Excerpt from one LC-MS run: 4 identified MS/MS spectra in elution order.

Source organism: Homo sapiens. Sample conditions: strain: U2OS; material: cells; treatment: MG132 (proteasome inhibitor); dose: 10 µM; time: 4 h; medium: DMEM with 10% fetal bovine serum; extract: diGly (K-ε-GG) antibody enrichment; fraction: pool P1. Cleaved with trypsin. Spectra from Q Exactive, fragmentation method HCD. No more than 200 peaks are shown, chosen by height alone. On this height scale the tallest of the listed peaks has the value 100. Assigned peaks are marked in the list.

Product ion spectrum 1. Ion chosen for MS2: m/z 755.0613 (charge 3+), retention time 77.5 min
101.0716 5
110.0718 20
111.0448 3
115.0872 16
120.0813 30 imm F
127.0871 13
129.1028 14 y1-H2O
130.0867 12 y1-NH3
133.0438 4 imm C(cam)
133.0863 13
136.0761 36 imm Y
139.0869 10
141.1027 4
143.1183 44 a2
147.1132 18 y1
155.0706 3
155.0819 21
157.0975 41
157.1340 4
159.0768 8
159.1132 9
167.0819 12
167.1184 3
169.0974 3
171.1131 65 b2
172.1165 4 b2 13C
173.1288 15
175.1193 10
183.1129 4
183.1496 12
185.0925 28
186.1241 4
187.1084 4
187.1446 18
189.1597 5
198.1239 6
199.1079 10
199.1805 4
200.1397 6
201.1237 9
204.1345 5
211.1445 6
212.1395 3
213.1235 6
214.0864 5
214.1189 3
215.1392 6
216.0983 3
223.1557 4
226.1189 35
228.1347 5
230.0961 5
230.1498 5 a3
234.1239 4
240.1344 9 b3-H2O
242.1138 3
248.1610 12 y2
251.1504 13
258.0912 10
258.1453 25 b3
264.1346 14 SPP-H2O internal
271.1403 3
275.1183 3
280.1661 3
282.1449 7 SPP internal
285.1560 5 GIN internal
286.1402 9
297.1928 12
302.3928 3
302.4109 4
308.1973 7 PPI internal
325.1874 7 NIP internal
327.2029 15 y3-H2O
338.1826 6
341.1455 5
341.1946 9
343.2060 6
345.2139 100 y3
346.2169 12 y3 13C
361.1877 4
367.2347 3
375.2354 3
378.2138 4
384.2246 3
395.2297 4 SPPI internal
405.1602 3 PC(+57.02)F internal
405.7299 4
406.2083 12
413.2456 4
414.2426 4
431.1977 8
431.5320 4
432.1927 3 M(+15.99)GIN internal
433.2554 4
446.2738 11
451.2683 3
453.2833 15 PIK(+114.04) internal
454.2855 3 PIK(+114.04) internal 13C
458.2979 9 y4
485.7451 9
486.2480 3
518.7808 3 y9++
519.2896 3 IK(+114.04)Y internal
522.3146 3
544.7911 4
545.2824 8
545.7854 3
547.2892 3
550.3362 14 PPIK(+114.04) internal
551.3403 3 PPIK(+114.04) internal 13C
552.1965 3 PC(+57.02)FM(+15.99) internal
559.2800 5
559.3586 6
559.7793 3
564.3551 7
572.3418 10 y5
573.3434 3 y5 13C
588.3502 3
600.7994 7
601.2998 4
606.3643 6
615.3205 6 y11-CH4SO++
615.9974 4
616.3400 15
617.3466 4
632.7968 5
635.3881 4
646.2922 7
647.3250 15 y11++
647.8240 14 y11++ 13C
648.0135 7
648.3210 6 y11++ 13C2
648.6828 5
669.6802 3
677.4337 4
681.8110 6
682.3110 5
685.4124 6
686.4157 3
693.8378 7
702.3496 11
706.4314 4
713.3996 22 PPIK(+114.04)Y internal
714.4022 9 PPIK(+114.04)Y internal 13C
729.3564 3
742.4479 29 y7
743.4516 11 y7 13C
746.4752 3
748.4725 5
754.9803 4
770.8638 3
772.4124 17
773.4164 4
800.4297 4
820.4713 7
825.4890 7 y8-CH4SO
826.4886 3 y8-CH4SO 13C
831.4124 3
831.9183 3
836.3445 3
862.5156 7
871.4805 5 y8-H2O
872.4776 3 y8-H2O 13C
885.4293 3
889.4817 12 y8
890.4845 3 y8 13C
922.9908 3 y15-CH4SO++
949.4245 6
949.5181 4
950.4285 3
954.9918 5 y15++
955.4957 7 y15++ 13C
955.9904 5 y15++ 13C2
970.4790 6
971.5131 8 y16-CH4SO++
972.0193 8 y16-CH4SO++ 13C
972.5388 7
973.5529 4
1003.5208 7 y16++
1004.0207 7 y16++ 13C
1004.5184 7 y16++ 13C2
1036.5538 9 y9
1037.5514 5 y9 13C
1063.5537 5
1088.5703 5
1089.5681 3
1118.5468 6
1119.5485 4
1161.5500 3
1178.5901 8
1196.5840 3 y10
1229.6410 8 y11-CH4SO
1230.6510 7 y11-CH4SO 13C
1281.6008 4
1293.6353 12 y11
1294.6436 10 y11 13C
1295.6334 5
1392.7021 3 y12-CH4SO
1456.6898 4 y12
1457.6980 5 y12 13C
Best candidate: VASPPIK(+114.04)YPC(+57.02)FM(+15.99)GINIPTK, 99%
Chemical formula: C103H163N25O28S2 | Share of listed intensity explained: 47% | Species: Homo sapiens
Likely co-fragmented peptide: LHSIILANPQDNENFIATVR (3+, m/z 755.74): 175.1193 (y1), 251.1504 (b2), 338.1826 (b3), 375.2354 (y3), 446.2738 (y4), 451.2683 (b4), 559.3586 (y5), 564.3551 (b5), 677.4337 (b6), 748.4725 (b7), 820.4713 (y7), 862.5156 (b8), 949.5181 (y8), 1063.5537 (y9), 1178.5901 (y10)

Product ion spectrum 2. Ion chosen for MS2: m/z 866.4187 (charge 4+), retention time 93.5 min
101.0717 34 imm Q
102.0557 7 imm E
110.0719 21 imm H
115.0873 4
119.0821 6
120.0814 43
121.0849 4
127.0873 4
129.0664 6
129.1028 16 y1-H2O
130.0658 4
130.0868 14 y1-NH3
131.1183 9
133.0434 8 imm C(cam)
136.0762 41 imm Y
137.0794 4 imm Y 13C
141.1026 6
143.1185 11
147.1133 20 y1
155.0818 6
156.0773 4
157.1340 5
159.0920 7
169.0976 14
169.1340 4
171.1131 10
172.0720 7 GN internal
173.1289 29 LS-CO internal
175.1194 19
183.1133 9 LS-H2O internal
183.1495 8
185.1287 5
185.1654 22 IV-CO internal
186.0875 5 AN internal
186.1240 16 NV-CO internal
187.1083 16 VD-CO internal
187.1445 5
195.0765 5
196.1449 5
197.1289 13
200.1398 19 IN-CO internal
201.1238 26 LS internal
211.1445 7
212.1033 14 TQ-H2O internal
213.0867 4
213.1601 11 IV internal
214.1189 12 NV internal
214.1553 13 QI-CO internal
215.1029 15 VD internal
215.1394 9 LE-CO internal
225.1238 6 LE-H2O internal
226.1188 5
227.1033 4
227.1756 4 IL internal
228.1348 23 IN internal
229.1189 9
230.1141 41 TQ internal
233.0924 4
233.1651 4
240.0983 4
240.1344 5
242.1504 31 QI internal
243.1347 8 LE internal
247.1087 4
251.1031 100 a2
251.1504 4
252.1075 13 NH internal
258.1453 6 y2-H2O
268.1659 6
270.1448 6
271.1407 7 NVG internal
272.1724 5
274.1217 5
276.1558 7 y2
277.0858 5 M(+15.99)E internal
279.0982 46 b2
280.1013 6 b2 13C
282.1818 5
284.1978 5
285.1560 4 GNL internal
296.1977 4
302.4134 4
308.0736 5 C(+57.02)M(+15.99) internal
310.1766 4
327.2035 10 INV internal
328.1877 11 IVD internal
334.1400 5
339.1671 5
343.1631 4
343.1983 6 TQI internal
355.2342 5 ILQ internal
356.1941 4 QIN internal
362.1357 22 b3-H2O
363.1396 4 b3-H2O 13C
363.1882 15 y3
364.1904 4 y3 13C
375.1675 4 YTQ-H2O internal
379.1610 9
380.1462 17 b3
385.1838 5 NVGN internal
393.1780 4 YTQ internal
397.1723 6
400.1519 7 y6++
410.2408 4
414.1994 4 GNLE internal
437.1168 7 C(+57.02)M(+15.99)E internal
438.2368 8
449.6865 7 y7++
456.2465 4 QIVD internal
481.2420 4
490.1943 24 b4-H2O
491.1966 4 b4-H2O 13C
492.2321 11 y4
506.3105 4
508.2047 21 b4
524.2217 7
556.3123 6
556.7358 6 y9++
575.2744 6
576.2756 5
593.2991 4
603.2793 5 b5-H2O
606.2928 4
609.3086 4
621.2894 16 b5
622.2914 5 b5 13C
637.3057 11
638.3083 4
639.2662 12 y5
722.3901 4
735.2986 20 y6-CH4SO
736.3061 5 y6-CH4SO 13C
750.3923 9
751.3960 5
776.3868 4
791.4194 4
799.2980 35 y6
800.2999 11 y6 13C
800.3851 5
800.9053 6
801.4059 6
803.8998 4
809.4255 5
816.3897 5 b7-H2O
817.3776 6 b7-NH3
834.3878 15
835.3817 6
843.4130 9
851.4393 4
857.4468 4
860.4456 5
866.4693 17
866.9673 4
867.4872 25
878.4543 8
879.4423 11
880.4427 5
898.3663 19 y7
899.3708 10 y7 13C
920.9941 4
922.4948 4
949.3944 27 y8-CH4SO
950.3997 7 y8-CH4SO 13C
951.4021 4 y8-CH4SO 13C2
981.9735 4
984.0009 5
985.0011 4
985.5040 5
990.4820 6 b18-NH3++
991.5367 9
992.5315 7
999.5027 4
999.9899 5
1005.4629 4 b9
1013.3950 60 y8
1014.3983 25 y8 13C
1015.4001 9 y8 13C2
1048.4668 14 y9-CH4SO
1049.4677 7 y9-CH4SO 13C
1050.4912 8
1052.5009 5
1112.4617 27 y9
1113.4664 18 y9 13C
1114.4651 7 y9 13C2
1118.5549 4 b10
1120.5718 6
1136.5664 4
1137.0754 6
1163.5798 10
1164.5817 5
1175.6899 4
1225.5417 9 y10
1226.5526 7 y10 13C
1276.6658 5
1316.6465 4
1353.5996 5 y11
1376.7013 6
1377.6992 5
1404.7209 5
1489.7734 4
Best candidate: DYTQINVGNLELSANHNILQIVDVC(+57.02)M(+15.99)ESEK, 99%
Chemical formula: C146H236N40O53S2 | Share of listed intensity explained: 65% | Species: Homo sapiens

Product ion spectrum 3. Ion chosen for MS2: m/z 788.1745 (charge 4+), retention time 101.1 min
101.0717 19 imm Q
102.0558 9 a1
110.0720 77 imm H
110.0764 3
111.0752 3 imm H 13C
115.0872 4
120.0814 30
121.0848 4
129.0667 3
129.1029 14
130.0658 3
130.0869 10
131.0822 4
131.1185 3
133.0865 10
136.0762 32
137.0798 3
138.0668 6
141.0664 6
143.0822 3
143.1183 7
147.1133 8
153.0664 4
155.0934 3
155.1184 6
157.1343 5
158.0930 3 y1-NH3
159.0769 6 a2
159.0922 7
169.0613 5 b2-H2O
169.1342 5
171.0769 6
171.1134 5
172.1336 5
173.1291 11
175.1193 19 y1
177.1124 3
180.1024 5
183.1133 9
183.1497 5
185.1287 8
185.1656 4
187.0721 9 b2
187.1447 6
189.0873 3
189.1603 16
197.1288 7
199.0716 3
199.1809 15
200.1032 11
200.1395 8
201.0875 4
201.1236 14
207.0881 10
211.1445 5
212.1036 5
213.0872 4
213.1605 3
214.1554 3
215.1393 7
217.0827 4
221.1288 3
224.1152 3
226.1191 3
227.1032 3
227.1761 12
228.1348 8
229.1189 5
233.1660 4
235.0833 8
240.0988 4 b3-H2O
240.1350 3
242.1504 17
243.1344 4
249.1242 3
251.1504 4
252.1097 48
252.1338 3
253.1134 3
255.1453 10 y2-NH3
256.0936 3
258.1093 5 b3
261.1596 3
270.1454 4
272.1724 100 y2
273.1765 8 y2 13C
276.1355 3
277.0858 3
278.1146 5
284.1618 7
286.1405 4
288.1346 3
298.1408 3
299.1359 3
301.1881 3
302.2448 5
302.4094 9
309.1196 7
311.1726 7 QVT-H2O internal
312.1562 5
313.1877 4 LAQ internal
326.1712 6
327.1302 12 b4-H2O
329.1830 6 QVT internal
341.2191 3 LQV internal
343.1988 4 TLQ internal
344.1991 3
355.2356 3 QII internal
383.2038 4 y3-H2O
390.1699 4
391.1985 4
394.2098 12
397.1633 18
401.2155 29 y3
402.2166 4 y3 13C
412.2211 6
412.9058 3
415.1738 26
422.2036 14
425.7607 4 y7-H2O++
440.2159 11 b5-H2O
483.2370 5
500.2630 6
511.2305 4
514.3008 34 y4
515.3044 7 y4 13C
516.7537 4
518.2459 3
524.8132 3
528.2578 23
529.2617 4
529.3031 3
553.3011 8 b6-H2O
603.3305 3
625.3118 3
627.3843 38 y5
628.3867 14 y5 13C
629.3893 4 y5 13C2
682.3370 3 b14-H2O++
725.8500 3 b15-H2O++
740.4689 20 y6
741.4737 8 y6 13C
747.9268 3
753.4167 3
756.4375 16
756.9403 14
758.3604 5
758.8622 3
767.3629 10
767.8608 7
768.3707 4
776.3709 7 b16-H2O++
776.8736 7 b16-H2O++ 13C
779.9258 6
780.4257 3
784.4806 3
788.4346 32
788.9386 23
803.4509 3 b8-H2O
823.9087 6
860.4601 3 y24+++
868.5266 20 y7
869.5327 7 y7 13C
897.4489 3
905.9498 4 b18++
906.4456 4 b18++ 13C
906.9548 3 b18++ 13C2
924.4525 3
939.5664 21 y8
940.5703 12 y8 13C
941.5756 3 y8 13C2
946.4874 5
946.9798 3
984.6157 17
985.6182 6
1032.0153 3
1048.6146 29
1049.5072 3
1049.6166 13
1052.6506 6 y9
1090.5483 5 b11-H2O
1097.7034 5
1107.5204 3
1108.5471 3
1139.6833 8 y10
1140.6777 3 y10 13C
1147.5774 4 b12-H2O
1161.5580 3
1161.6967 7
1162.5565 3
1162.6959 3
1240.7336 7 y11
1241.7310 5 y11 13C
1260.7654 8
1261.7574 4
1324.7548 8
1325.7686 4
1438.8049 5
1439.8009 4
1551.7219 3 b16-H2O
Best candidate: EGASILIHGTEGTDSTLQVTSLAQIILEPR, 90%
Chemical formula: C136H229N37O48 | Share of listed intensity explained: 39% | Species: Homo sapiens

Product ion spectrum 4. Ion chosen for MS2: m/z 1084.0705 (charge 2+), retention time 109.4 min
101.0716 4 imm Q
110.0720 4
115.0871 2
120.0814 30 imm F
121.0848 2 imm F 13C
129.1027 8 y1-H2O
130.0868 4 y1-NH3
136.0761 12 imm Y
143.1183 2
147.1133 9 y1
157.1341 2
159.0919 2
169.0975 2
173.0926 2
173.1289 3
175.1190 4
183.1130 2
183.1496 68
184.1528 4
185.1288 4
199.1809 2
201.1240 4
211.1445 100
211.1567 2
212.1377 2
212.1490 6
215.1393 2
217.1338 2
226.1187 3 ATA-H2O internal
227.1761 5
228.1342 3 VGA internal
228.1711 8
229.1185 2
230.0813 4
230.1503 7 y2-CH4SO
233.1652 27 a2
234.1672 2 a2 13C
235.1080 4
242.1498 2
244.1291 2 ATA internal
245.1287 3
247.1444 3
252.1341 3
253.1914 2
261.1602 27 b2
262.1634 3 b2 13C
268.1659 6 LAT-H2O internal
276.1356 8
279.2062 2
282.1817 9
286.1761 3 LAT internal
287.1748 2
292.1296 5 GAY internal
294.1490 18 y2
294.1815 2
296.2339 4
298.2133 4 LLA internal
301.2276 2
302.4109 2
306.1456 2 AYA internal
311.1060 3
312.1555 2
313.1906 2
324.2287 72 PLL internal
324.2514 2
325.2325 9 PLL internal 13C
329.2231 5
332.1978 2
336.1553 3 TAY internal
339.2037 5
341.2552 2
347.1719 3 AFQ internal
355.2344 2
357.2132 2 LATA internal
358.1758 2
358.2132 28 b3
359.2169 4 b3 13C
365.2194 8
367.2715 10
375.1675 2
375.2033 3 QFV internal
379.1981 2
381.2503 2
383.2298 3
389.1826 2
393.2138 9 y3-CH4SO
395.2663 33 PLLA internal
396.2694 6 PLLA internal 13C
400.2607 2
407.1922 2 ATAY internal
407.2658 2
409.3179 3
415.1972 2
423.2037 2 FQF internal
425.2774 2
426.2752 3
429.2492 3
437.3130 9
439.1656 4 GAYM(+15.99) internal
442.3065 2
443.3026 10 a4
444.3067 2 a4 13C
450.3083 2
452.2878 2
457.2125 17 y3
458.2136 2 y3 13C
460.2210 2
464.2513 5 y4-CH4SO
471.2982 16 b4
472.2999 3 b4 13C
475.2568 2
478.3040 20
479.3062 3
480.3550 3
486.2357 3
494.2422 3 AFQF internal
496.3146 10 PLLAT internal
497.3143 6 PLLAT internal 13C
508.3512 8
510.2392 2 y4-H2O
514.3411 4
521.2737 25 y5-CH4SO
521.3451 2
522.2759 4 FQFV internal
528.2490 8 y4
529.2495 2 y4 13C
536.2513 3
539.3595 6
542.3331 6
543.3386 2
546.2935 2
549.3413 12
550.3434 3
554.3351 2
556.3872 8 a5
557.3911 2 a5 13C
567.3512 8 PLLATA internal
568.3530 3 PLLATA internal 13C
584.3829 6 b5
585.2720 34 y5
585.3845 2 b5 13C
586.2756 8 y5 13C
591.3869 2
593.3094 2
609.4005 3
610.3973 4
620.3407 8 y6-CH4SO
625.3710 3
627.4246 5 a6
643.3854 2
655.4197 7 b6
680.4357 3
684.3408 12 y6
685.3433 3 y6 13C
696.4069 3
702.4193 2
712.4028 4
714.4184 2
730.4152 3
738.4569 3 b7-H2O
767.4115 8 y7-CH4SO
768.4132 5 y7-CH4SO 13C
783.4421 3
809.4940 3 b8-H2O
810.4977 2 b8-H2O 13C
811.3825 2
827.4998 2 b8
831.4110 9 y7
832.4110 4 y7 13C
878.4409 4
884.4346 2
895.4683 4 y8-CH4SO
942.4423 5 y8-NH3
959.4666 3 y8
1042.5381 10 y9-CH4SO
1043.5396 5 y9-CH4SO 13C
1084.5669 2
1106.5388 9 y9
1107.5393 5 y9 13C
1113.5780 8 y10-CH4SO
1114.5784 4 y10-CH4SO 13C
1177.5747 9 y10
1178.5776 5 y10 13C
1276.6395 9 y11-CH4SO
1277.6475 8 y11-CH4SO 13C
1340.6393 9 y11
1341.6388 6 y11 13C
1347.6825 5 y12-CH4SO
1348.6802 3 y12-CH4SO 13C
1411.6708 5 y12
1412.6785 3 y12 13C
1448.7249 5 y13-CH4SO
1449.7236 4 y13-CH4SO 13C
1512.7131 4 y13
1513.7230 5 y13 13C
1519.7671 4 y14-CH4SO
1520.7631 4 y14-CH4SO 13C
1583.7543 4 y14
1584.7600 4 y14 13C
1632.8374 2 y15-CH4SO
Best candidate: LFPLLATAYAFQFVGAYM(+15.99)K, 99%
Chemical formula: C107H155N21O25S | Share of listed intensity explained: 60% | Species: Homo sapiens